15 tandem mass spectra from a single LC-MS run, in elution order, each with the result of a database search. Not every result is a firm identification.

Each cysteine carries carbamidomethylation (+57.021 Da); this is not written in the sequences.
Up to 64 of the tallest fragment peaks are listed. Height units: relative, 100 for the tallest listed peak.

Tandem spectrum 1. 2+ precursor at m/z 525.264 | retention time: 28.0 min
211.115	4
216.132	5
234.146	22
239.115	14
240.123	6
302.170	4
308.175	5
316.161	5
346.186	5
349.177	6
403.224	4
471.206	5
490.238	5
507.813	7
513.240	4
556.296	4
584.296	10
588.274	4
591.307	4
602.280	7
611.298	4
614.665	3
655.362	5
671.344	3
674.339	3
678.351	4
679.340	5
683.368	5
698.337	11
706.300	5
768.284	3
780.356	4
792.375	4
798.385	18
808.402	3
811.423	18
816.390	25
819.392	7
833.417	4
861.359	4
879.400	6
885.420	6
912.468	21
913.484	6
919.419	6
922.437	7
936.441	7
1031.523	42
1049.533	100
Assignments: 234.146 -> y2; 349.177 -> y3; 611.298 -> y5; 698.337 -> y6; 811.423 -> y7; 912.468 -> y8; 239.115 -> b2; 816.390 -> b7; 216.132 -> y2-H2O; 798.385 -> b7-H2O; 885.420 -> b8-H2O; 1049.533 -> precursor; 302.170 -> TLS internal
Best match: HTLSYVDSK
Confidence in the match: fairly high, 90%
Could also be: none found

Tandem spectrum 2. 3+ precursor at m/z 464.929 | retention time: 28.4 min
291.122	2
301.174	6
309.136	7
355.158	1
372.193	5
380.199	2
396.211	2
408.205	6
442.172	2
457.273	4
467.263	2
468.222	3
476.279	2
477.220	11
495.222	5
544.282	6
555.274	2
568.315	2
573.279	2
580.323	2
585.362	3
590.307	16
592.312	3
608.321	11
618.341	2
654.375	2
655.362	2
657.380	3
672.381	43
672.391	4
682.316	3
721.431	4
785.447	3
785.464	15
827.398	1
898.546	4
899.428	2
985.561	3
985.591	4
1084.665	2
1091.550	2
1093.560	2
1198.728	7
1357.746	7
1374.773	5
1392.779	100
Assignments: 585.362 -> y5; 672.381 -> y6; 785.464 -> y7; 898.546 -> y8; 985.591 -> y9; 1084.665 -> y10; 309.136 -> b3; 408.205 -> b4; 495.222 -> b5; 608.321 -> b6; 568.315 -> y5-NH3; 654.375 -> y6-H2O; 655.362 -> y6-NH3; 291.122 -> b3-H2O; 477.220 -> b5-H2O; 590.307 -> b6-H2O; 396.211 -> b8-NH3^2+; 580.323 -> a6; 1392.779 -> precursor
Best match: GHNVSIISQRPGK
Confidence in the match: fairly high, 90%
Could also be: none found

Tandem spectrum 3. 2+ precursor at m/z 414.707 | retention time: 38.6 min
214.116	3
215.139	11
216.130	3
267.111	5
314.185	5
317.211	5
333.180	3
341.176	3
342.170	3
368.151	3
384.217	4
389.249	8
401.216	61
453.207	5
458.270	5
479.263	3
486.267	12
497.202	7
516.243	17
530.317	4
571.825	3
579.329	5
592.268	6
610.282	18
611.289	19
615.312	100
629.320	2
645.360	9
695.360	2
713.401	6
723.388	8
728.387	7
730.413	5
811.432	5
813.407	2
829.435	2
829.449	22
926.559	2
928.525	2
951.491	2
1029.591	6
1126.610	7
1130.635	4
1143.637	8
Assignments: 267.111 -> b2; 368.151 -> b3; 497.202 -> b4; 610.282 -> b5; 592.268 -> b5-H2O
Best match: HETELIS
Confidence in the match: medium, 65%
Could also be: none found

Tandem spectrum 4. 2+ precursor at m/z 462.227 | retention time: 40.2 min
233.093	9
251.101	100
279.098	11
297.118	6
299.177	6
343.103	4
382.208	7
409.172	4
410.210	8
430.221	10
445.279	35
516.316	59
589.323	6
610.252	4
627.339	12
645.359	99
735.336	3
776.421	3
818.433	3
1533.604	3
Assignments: 445.279 -> y5; 516.316 -> y6; 645.359 -> y7; 279.098 -> b2; 627.339 -> y7-H2O; 251.101 -> a2
Best match: DYEAGGIAK
Confidence in the match: medium, 80%
Could also be: none found

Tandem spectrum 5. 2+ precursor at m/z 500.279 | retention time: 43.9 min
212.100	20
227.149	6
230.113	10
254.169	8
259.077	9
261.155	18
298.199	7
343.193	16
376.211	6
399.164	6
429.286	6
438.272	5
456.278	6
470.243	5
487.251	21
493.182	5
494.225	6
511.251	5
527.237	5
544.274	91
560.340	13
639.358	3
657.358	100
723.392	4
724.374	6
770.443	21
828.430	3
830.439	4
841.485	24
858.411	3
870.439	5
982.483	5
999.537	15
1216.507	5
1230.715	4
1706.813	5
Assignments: 261.155 -> y2; 487.251 -> y4; 544.274 -> y5; 657.358 -> y6; 770.443 -> y7; 841.485 -> y8; 230.113 -> b3; 343.193 -> b4; 456.278 -> b5; 527.237 -> y5-NH3; 639.358 -> y6-H2O; 212.100 -> b3-H2O; 438.272 -> b5-H2O
Best match: GTAILGPENK
Confidence in the match: high, 99%
Could also be: none found

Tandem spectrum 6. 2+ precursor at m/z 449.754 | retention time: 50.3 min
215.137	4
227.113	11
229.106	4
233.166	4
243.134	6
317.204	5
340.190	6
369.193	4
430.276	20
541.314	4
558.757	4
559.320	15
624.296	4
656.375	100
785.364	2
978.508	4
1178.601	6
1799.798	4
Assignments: 430.276 -> y4; 559.320 -> y5; 656.375 -> y6; 243.134 -> b2; 340.190 -> b3; 541.314 -> y5-H2O; 215.137 -> a2
Best match: LEPEIAAR
Confidence in the match: fairly high, 90%
Could also be: none found

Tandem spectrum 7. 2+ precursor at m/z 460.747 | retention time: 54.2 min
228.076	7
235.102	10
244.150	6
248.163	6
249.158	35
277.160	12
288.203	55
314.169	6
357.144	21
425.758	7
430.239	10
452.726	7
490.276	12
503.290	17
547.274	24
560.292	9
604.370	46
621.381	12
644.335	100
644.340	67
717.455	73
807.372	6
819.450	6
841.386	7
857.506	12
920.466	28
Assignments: 288.203 -> y2; 547.274 -> y5; 644.335 -> y6; 277.160 -> b2; 249.158 -> a2
Best match: LYPGSDLR
Confidence in the match: low, 50%
Could also be: none found

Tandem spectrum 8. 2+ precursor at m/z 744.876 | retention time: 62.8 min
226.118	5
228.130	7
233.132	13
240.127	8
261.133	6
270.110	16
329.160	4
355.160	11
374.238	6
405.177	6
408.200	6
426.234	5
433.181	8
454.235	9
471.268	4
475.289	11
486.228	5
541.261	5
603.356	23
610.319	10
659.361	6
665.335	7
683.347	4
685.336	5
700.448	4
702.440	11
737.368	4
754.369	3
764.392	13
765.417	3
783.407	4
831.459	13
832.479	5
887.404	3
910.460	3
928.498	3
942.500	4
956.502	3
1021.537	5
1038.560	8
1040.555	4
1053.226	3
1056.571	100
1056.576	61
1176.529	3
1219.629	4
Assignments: 374.238 -> y3; 475.289 -> y4; 603.356 -> y6; 831.459 -> y8; 1056.571 -> y10; 1219.629 -> y11; 610.319 -> y11^2+; 270.110 -> b3; 942.500 -> y9-NH3; 1038.560 -> y10-H2O; 226.118 -> PQ internal; 355.160 -> PQE internal
Best match: GDPYPQEVGATVQK
Confidence in the match: fairly high, 90%
Could also be: none found

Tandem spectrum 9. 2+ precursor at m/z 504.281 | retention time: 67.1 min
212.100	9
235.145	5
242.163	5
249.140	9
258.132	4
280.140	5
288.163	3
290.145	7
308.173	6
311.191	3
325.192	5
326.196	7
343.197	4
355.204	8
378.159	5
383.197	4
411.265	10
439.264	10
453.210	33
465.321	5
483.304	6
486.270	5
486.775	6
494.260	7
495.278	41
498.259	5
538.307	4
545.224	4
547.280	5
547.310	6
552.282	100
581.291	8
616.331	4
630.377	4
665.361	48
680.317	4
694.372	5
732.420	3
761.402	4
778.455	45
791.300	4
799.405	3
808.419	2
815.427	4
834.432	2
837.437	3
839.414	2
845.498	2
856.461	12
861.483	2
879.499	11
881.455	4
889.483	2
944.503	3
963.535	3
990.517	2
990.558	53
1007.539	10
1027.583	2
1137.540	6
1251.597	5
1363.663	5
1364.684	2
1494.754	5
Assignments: 290.145 -> y2; 453.210 -> y3; 552.282 -> y4; 665.361 -> y5; 778.455 -> y6; 879.499 -> y7; 343.197 -> b3; 861.483 -> y7-H2O; 212.100 -> b2-H2O; 325.192 -> b3-H2O; 815.427 -> b7-H2O; 495.278 -> precursor-H2O^2+
Best match: QTLIVYDR
Confidence in the match: high, 99%
Could also be: none found

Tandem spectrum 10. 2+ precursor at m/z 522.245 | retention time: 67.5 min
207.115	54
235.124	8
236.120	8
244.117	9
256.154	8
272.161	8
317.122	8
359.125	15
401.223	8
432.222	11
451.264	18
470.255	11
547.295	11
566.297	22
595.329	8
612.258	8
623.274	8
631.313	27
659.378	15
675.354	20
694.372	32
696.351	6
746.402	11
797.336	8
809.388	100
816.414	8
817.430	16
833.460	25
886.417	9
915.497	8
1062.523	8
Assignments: 451.264 -> y3; 566.297 -> y4; 809.388 -> y6; 207.115 -> a2
Best match: SFDQDLYR
Confidence in the match: fairly high, 90%
Could also be: none found

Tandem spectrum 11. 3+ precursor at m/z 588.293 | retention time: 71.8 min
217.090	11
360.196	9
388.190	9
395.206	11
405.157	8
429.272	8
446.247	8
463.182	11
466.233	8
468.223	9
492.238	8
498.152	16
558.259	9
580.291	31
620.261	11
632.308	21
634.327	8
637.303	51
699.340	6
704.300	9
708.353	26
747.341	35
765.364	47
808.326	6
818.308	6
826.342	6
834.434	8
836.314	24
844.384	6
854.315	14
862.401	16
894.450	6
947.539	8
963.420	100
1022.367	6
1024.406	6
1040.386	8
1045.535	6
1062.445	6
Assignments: -
Best match: not identified

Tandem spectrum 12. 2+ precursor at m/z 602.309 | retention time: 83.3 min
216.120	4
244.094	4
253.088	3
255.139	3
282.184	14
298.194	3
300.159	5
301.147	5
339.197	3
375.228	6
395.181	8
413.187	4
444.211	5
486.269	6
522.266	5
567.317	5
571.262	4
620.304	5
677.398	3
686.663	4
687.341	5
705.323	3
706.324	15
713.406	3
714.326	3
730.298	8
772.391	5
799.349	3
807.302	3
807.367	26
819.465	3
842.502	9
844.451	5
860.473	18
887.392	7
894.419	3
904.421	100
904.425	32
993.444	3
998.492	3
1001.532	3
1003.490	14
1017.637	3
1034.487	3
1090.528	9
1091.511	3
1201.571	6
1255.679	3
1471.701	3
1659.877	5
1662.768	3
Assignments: 706.324 -> y5; 807.367 -> y6; 904.425 -> y7; 1003.490 -> y8; 887.392 -> y7-NH3; 444.211 -> y7-NH3^2+; 282.184 -> b3-H2O
Best match: SIVPTM(+15.99)HFQK
Confidence in the match: fairly high, 85%
Could also be: none found

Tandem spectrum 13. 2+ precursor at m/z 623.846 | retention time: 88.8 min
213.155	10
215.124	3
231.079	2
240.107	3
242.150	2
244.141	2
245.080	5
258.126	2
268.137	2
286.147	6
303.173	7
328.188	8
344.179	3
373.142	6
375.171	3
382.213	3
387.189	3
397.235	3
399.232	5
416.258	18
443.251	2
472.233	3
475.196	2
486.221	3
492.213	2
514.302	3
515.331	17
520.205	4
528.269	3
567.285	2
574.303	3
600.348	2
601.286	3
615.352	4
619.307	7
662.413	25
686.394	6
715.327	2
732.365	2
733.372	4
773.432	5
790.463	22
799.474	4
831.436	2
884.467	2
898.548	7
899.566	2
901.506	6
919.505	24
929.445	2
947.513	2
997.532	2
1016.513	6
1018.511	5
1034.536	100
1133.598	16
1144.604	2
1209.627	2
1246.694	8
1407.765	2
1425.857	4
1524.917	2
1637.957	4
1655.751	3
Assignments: 303.173 -> y2; 416.258 -> y3; 515.331 -> y4; 790.463 -> y6; 919.505 -> y7; 1034.536 -> y8; 1133.598 -> y9; 328.188 -> b3; 732.365 -> b6; 831.436 -> b7; 286.147 -> y2-NH3; 399.232 -> y3-NH3; 773.432 -> y6-NH3; 901.506 -> y7-H2O; 1016.513 -> y8-H2O; 567.285 -> b5-H2O; 715.327 -> b6-NH3; 242.150 -> LQ internal; 245.080 -> DE internal; 520.205 -> DEQF internal
Best match: IVDEQFVLQR
Confidence in the match: high, 99%
Could also be: none found

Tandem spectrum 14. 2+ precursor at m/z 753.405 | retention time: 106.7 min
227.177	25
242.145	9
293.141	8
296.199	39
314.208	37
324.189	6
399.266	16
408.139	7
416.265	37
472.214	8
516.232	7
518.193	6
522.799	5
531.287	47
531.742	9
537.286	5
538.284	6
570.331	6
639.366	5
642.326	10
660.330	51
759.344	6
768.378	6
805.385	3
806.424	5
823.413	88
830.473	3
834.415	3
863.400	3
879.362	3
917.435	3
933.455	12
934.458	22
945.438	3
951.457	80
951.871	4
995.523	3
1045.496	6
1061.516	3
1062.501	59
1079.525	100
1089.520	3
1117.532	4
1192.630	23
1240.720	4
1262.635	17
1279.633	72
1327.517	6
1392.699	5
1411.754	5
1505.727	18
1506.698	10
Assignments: 416.265 -> y3; 531.287 -> y4; 660.330 -> y5; 951.457 -> y7; 1079.525 -> y8; 1279.633 -> y10; 1392.699 -> y11; 227.177 -> b2; 314.208 -> b3; 642.326 -> y5-H2O; 805.385 -> y6-H2O; 933.455 -> y7-H2O; 1061.516 -> y8-H2O; 1062.501 -> y8-NH3; 531.742 -> y8-NH3^2+; 296.199 -> b3-H2O; 408.139 -> YED internal
Best match: LLSIQQYEDQIR
Confidence in the match: high, 99%
Could also be: none found

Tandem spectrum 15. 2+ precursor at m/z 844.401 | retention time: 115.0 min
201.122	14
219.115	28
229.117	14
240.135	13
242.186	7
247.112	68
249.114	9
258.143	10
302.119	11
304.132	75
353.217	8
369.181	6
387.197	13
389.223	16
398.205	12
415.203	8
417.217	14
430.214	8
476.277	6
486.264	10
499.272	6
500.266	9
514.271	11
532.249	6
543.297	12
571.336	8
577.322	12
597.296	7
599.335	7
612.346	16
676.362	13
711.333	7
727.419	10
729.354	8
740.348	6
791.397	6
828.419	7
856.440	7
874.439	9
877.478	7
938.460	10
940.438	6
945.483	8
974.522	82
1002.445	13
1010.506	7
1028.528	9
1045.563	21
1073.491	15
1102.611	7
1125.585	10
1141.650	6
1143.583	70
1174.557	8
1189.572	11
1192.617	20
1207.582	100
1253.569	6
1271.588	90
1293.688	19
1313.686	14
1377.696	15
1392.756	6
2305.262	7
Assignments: -
Best match: unknown

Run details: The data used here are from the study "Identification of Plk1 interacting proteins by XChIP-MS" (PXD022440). The specimen is from Xenopus laevis. The study asks which chromatin-bound and nuclear proteins interact with Polo-like kinase 1 during unperturbed DNA replication in Xenopus egg extracts. Sperm nuclei replicated in extract for 15 or 60 minutes were cross-linked, their chromatin was sheared, and it was immunoprecipitated with anti-Plk1 or pre-immune control serum before shotgun proteomics. Recorded for this sample: material: chromatin immunoprecipitate from sperm nuclei replicated in egg extract; extract: formaldehyde cross-linked chromatin immunoprecipitation, in-gel tryptic digest. Digestion was done with trypsin. The instrument was TripleTOF 4600.